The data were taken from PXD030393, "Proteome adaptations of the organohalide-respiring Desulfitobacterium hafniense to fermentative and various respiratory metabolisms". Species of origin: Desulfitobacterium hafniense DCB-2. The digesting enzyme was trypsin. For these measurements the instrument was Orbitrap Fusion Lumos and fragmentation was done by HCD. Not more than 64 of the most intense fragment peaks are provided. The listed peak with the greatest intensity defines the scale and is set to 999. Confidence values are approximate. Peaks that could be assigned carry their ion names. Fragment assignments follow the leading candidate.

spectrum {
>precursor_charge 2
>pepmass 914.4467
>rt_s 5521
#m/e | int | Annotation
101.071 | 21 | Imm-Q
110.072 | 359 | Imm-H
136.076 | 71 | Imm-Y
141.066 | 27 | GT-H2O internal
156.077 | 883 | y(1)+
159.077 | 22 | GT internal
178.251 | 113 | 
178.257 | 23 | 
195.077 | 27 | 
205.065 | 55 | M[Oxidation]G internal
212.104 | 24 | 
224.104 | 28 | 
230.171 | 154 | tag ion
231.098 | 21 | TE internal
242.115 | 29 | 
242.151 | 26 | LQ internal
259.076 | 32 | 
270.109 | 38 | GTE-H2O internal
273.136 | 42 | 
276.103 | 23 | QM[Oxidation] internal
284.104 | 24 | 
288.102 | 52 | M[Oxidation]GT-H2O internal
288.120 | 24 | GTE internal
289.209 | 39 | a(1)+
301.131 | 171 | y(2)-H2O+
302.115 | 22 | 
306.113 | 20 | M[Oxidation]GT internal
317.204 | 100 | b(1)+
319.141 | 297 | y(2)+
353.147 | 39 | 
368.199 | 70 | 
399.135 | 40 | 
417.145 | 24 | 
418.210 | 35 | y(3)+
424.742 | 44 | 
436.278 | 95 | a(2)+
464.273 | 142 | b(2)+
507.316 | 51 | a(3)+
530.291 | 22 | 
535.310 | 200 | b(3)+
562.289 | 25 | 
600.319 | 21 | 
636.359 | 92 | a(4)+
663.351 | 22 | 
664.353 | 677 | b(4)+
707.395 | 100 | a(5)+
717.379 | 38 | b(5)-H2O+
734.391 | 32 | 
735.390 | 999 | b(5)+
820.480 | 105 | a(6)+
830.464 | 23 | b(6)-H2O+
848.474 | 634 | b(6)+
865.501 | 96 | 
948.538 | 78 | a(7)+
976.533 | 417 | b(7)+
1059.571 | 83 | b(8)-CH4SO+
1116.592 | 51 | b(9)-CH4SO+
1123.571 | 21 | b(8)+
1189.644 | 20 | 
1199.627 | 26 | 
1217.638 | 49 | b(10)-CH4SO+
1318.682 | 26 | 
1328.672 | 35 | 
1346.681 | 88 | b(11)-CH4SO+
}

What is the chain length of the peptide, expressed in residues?
The peptide is 14 residues long.

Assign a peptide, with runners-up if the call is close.
[TMT6plex]-SFAEALQM[Oxidation]GTEVYH
Reliability: secure, 99%